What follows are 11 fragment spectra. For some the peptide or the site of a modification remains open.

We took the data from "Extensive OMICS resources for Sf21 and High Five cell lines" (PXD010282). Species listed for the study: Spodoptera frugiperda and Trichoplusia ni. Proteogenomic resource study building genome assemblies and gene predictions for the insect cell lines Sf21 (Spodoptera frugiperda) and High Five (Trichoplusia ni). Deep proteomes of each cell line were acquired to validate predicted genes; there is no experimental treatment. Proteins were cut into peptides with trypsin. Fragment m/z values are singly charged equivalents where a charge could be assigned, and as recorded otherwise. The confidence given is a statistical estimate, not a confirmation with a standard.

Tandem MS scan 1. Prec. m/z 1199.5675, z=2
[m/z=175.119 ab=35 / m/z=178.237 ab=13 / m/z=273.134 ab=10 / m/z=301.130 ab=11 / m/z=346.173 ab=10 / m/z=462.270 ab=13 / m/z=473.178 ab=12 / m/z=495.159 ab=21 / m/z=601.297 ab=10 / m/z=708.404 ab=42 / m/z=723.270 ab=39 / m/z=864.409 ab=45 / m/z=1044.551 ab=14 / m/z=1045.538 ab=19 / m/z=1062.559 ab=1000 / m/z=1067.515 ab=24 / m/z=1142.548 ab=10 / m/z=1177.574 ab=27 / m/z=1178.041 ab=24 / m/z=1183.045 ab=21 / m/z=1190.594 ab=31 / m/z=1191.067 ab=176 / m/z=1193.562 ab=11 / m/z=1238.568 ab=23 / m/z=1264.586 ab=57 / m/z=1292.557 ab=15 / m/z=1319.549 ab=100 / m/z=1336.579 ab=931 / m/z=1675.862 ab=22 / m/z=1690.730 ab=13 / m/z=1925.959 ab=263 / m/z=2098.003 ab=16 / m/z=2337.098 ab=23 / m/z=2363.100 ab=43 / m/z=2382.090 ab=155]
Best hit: NWGDVETLGNLDPAGEFVVSTR with a sodium ion in place of a proton (+21.982 Da); the site is not settled (prob. 40%) or something else (prob. 60%)
Peak identities:
175.119  y1
273.134  a2
301.130  b2
346.173  y3-17
462.270  y4
473.178  b4
601.297  internal PAGEFV
708.404  y6
723.270  b6
1044.551  y10-18
1045.538  y10-17
1062.559  y10
1142.548  y21^2
1177.574  y11
1191.067  precursor-17^2
1319.549  b12-17
1336.579  b12
1675.862  y16
1690.730  b16
1925.959  y18
2098.003  y20

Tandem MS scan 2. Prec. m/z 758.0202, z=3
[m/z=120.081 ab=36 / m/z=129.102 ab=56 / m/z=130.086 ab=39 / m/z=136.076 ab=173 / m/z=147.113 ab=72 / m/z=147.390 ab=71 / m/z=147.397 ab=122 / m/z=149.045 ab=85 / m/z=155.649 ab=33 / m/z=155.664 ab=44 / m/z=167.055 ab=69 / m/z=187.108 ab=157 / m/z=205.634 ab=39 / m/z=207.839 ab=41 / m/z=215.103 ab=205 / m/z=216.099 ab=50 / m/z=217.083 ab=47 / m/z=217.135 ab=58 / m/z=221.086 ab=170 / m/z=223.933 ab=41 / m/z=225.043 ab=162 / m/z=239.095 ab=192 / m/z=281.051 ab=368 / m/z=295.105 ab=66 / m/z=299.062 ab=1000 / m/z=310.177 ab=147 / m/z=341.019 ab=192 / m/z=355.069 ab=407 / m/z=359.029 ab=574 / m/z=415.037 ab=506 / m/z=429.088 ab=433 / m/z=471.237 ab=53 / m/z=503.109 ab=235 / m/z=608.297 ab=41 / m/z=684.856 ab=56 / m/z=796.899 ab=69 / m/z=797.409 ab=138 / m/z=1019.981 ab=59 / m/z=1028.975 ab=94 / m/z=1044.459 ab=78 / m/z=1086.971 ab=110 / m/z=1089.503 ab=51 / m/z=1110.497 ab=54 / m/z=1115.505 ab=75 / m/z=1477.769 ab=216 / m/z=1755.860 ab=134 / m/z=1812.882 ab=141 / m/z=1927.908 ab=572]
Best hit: VDEN[+0.9840]GYDSELRGGPLGSDVYK selected as M+1 (prob. 90%)
Peak identities:
129.102  y1-18
130.086  y1-17
136.076  imm Y
147.113  y1
187.108  a2
215.103  b2
310.177  y2
796.899  y15^2
1019.981  y19-18^2
1028.975  y19^2
1477.769  y14
1755.860  y16
1812.882  y17
1927.908  y18

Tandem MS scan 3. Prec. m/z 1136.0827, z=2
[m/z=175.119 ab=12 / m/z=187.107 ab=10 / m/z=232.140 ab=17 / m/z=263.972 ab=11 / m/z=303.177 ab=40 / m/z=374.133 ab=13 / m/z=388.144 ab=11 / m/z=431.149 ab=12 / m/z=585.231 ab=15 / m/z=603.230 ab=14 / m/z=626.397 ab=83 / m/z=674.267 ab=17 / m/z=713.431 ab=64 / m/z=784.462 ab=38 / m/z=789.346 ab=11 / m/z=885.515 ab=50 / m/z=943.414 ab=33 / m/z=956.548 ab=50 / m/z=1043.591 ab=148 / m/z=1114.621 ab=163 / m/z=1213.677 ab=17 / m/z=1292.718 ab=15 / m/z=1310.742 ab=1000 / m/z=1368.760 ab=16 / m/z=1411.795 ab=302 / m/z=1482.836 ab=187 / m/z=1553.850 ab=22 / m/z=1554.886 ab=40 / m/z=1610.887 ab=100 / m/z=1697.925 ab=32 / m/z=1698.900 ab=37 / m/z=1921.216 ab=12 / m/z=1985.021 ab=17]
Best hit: SVTN[+0.9840]GNSGAATPVASATASPLLAGR (prob. 80%) or SVTNGN[+0.9840]SGAATPVASATASPLLAGR (prob. 10%)
Peak identities, assuming the first:
175.119  y1
187.107  b2
232.140  y2
303.177  y3
374.133  internal N[+0.9840]GNS
388.144  internal TN[+0.9840]GN
626.397  y6
713.431  y7
784.462  y8
789.346  b9
885.515  y9
943.414  b11-18
956.548  y10
1043.591  y11
1114.621  y12
1213.677  y13
1292.718  y14-18
1310.742  y14
1411.795  y15
1482.836  y16
1553.850  y17
1610.887  y18
1697.925  y19

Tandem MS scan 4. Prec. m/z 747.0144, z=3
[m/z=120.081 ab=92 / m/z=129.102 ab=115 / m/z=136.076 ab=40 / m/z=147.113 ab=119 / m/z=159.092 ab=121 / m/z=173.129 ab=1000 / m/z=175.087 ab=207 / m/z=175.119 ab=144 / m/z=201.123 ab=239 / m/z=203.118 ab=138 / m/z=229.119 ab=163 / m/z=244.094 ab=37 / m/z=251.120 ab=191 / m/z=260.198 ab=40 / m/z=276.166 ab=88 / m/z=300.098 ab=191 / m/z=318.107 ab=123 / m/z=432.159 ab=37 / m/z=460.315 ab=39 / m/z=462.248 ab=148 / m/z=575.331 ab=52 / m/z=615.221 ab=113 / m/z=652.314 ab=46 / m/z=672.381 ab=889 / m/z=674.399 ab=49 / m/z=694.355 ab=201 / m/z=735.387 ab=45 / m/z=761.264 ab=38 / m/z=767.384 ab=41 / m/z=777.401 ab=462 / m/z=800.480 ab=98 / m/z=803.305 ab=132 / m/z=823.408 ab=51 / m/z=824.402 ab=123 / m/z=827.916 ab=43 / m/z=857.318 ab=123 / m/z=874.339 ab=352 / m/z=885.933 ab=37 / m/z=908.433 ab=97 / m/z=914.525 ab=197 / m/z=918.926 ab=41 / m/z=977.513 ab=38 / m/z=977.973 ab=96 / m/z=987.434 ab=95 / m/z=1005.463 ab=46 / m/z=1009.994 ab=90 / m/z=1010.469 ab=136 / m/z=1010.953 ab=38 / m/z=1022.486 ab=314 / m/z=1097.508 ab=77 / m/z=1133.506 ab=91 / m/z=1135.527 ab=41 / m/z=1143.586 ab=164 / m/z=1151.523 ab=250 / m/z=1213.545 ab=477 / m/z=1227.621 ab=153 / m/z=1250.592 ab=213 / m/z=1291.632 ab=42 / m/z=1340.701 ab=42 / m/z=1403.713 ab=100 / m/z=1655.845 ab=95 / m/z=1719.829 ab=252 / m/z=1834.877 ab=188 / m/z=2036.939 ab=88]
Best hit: IDEDSNEAIVENMSDDSLIK selected as M+2 (prob. 99%)
Peak identities:
129.102  y1-18
147.113  y1
201.123  a2
229.119  b2
260.198  y2
460.315  y4
575.331  y5
777.401  y7
803.305  b7
857.318  b8-17
874.339  b8
908.433  y8
987.434  b9
1005.463  y9-17
1022.486  y9
1133.506  y10-18
1151.523  y10
1250.592  y11

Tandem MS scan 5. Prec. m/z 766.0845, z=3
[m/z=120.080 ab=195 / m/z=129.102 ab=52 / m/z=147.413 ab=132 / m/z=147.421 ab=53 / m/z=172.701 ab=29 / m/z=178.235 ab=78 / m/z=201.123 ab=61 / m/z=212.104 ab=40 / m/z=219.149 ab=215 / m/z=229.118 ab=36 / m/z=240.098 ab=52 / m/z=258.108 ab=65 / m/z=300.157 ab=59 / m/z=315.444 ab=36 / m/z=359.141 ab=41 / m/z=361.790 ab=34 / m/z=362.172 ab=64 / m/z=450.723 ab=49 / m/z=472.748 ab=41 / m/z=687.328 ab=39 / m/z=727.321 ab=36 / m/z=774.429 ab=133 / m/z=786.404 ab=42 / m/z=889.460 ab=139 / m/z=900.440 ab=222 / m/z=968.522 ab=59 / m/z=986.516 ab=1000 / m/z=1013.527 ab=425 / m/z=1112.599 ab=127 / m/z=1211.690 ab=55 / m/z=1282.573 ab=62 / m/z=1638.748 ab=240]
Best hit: KVEESNVNIVVVPN[+0.9840]GSIEQLK (prob. 85%) or something else (prob. 15%)
Peak identities:
129.102  y1-18
201.123  internal SI
229.118  internal VE
240.098  internal EQ-18
258.108  internal EQ
450.723  b8^2
687.328  b6
774.429  y7
786.404  b7
889.460  y8
900.440  b8
968.522  y9-18
986.516  y9
1013.527  b9
1112.599  b10

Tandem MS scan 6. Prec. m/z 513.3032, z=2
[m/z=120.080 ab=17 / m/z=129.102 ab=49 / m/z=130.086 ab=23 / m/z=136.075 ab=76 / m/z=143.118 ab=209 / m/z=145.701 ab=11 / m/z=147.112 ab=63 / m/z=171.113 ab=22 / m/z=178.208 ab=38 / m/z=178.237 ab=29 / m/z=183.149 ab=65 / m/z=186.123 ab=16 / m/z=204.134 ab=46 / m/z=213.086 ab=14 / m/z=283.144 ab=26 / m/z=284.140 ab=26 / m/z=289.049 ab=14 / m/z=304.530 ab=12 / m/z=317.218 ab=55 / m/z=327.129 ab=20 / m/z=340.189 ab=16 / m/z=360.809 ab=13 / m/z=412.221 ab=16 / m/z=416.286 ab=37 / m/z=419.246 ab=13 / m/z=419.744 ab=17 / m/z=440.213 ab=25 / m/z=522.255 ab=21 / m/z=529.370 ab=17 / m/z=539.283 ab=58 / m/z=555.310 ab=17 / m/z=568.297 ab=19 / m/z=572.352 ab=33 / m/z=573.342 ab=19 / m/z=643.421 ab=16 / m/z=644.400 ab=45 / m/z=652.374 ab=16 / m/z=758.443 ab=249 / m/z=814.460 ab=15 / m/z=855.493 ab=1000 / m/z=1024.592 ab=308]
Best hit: GIPNN[+0.9840]IVLGK (prob. 85%) or GIPN[+0.9840]NIVLGK (prob. 15%)
The doubt is over which residue is modified.
Peak identities, assuming the first:
129.102  y1-18
130.086  y1-17
143.118  a2
147.112  y1
171.113  b2
186.123  y2-18
204.134  y2
317.218  y3
327.129  internal PNN[+0.9840]
416.286  y4
440.213  internal IPNN[+0.9840]
529.370  y5
539.283  internal PNN[+0.9840]IV
644.400  y6
758.443  y7
855.493  y8

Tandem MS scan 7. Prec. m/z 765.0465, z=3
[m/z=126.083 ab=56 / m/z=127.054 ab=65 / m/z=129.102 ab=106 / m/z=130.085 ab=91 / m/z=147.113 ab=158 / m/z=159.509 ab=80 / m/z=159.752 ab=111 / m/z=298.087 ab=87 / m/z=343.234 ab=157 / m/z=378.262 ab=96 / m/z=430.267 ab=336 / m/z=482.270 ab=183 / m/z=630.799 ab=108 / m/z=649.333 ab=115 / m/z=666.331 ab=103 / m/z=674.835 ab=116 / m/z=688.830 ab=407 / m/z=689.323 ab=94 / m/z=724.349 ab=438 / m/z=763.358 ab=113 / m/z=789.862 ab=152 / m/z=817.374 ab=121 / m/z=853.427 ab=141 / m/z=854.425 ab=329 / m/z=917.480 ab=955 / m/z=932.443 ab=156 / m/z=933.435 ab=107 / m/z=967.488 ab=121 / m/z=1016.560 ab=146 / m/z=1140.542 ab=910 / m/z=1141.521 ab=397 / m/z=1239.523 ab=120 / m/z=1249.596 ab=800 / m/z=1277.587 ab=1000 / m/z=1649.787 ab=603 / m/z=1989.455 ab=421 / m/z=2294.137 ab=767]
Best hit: RPLN[+0.9840]EVNSNDHVAMAVDSPVK (prob. 90%)
Peak identities:
129.102  y1-18
130.085  y1-17
147.113  y1
343.234  y3
430.267  y4
482.270  b4
688.830  b12^2
724.349  b13^2
789.862  b14^2
917.480  y9
932.443  b17^2
1016.560  y10
1140.542  b10
1249.596  a11
1277.587  b11
1649.787  b15

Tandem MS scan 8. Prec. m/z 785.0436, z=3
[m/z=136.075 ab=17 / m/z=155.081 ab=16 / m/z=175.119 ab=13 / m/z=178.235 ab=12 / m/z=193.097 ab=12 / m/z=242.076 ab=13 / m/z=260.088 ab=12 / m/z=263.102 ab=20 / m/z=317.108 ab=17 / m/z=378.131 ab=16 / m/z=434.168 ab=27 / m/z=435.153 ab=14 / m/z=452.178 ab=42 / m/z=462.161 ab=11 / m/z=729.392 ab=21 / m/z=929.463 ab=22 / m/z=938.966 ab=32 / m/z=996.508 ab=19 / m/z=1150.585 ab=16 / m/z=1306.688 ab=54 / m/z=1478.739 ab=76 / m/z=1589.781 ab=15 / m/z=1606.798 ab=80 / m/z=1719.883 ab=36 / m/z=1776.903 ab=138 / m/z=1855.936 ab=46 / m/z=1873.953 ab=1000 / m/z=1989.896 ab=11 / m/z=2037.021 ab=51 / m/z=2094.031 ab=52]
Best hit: GSDGYPGLQGDRGPP[+15.9949]GPPGLTGER (prob. 65%) or something else (prob. 35%)
Peak identities:
136.075  imm Y
155.081  internal PG
175.119  y1
242.076  b3-18
260.088  b3
317.108  b4
462.161  b5-18
729.392  y7
996.508  y10
1150.585  y12
1306.688  y13
1478.739  y15
1589.781  y16-17
1606.798  y16
1719.883  y17
1776.903  y18
1855.936  y19-18
1873.953  y19
2037.021  y20
2094.031  y21

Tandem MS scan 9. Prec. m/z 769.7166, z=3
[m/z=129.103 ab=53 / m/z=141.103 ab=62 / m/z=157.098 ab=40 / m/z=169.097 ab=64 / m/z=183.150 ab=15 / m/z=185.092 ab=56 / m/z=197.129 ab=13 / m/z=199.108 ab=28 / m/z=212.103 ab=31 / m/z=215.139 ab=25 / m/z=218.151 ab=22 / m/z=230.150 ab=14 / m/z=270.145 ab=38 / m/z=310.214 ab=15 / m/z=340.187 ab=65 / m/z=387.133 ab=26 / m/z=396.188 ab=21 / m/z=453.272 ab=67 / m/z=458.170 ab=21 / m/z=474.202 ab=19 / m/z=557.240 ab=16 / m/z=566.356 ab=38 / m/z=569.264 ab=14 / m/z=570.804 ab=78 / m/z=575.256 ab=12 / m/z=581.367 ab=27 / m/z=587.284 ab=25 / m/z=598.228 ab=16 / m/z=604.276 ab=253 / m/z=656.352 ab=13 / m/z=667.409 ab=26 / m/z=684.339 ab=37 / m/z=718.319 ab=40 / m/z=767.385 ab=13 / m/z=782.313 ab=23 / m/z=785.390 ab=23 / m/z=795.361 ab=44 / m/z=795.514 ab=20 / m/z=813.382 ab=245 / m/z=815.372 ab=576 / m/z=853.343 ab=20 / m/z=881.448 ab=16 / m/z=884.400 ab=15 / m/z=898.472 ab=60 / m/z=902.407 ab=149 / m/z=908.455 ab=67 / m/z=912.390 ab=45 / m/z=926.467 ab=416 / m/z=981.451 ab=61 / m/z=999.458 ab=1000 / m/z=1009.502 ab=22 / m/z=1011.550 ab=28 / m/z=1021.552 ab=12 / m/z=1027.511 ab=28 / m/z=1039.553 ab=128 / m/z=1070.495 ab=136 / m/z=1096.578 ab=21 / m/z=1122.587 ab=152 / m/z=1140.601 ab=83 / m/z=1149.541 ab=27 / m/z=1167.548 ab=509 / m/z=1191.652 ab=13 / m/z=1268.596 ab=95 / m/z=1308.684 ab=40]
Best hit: C[+39.9949]TTKPIEIITPAPSPNPC[+57.0215]EAK (prob. 70%) or something else (prob. 30%)
Peak identities:
129.103  y1-18
141.103  internal PA-28
157.098  internal PS-28
169.097  internal PA
185.092  internal PS
197.129  internal IT-18
199.108  internal TP
212.103  internal PN
215.139  internal IT
218.151  y2
230.150  internal TK
270.145  internal TPA
340.187  internal PIE
387.133  internal PC[+57.0215]E
396.188  internal PSPN
453.272  internal PIEI
458.170  internal PC[+57.0215]EA
474.202  b4
566.356  internal PIEII
570.804  b10^2
598.228  internal PNPC[+57.0215]E
604.276  y5
684.339  b6
718.319  y6
785.390  a7
813.382  b7
815.372  y7
884.400  y8-18
898.472  a8
902.407  y8
908.455  b8-18
926.467  b8
981.451  y9-18
999.458  y9
1011.550  a9
1039.553  b9
1070.495  y10
1122.587  b10-18
1140.601  b10
1149.541  y11-18
1167.548  y11
1268.596  y12
1308.684  b12

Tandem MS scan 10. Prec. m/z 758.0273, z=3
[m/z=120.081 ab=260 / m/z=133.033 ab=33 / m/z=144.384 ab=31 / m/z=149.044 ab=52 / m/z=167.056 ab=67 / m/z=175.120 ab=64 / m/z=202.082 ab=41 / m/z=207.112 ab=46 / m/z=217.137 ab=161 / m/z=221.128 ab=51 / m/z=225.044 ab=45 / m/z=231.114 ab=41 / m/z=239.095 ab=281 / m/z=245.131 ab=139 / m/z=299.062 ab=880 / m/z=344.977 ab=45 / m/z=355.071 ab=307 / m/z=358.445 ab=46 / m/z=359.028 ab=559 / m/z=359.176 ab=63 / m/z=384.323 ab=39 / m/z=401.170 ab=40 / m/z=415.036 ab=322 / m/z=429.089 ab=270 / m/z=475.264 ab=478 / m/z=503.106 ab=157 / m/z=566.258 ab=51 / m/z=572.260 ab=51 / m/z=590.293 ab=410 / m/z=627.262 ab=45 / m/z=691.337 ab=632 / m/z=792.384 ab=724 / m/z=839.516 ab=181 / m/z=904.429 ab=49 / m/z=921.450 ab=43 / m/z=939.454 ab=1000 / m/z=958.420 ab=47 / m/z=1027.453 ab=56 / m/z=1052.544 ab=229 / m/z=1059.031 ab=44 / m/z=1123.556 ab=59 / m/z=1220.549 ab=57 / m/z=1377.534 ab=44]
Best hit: MINSNPYGNGTAIFTTN[+0.9840]GATAR (prob. 90%)
Peak identities:
120.081  imm F
175.120  y1
202.082  internal NS
217.137  a2
245.131  b2
359.176  b3
475.264  y5
590.293  y6
691.337  y7
792.384  y8
921.450  y9-18
939.454  y9
1052.544  y10
1123.556  y11
1220.549  b12

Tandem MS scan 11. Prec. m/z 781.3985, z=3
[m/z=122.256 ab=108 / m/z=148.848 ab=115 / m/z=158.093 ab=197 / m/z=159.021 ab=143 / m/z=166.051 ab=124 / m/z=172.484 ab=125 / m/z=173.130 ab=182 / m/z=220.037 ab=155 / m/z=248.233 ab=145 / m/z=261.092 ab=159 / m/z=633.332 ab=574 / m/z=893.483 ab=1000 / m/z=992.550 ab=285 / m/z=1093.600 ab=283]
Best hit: NAN[+0.9840]GAKEPDGPPVTVFIGNISSR selected as M+1 (prob. 55%) or N[+0.9840]ANGAKEPDGPPVTVFIGNISSR selected as M+1 (prob. 5%) or something else (prob. 40%)
Peak identities, assuming the first:
158.093  a2
633.332  y6
893.483  y8
992.550  y9
1093.600  y10